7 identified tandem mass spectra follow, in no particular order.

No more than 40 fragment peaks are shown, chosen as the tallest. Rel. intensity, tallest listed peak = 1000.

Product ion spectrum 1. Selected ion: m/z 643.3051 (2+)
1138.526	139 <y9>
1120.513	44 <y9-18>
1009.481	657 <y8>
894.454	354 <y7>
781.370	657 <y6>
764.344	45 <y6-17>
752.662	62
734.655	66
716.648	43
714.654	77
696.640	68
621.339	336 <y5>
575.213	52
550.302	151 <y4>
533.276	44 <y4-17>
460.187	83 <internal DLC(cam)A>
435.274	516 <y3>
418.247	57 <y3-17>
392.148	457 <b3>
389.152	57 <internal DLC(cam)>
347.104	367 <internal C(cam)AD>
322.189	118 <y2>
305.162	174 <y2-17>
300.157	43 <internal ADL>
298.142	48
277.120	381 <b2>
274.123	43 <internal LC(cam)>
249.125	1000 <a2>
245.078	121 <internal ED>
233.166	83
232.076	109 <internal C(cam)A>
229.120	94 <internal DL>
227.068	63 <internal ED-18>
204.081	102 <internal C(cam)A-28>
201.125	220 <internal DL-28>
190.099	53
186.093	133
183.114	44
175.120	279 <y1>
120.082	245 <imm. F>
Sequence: FEDLC(cam)ADLFR (near certain)
PTMs: carbamidomethylation on C5

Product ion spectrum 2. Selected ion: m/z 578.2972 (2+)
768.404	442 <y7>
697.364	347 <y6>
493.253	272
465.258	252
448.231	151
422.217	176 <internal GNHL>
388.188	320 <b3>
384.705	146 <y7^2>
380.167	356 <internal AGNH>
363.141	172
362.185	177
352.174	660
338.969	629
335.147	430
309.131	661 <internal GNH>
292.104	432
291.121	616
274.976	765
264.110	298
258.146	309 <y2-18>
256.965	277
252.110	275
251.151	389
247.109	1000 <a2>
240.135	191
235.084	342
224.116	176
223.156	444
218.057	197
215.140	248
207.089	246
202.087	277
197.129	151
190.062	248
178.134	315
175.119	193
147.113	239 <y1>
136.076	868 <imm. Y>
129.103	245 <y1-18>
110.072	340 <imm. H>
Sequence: (pyro)-QYLAGNHLEK (very likely)
PTMs: cyclisation to pyroglutamate on the N-terminus

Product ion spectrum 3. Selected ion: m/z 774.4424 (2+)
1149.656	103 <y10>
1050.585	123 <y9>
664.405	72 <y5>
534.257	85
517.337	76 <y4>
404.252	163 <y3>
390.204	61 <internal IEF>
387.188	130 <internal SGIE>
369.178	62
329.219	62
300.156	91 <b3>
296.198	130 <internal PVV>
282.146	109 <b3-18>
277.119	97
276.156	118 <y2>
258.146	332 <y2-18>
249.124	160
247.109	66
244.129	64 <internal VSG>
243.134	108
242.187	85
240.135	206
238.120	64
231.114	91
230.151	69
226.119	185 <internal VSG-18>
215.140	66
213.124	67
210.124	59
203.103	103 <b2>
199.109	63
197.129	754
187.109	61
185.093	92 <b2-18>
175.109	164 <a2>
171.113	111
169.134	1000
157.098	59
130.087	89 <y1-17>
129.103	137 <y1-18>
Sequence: TTPVVSGIEFLKEK (near certain)
PTMs: none

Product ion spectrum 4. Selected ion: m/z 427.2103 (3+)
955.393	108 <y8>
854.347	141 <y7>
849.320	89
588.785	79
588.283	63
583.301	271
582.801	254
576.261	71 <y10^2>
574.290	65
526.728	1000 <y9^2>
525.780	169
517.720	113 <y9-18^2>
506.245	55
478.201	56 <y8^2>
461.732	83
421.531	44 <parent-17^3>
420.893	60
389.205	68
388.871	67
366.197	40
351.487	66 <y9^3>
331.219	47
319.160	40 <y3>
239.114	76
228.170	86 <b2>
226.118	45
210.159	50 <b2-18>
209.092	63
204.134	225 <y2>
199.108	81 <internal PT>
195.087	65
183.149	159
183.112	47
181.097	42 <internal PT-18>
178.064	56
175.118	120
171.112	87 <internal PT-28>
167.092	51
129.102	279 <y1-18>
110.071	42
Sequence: KVPTSC(cam)C(cam)KDGK (near certain)
PTMs: carbamidomethylation on C6 and carbamidomethylation on C7

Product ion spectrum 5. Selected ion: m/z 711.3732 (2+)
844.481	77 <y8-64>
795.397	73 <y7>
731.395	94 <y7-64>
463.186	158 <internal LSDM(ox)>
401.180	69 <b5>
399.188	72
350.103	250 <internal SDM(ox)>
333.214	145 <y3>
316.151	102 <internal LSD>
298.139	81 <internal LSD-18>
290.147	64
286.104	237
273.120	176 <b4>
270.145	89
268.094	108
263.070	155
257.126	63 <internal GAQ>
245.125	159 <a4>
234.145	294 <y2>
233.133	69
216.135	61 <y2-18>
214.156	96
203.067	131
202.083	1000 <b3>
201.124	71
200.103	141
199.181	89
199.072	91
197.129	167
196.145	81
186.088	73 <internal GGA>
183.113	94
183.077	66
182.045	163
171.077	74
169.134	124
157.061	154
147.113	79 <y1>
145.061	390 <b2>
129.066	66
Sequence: SGGAQLLSDM(ox)IVSK (near certain)
PTMs: oxidation on M10

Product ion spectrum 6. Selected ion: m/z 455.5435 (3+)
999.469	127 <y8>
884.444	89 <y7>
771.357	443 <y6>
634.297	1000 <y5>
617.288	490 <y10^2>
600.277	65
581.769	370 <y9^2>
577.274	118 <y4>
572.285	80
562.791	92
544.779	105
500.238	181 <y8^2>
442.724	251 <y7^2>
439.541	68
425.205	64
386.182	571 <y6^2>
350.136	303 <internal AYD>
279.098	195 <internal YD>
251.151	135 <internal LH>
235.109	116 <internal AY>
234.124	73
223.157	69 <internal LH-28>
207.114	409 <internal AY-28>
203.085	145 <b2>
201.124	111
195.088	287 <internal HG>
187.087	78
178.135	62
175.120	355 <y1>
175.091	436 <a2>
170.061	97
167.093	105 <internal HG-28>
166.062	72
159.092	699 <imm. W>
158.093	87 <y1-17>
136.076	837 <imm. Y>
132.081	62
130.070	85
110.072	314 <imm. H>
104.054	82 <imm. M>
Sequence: MAYDLHGSWER (near certain)
PTMs: none

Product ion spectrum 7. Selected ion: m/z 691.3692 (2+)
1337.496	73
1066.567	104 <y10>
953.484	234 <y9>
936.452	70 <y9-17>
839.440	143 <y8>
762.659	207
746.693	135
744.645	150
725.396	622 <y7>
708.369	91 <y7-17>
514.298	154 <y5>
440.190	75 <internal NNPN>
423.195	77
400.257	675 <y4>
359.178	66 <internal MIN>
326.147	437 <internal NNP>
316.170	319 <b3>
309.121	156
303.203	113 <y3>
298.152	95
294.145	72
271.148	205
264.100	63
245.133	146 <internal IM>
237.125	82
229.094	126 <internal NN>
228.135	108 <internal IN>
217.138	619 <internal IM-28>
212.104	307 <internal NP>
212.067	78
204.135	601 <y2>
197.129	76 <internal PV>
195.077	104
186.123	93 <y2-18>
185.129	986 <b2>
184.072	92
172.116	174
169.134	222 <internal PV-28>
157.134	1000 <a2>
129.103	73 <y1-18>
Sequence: AIMINNPNNPVGK (near certain)
PTMs: none

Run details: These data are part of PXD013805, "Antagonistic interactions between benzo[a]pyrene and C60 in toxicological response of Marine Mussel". In terms of species, the sample is from Mytilus galloprovincialis. Sample conditions: material: digestive gland. Cleavage enzyme: trypsin. Spectra were acquired on LTQ Orbitrap Velos.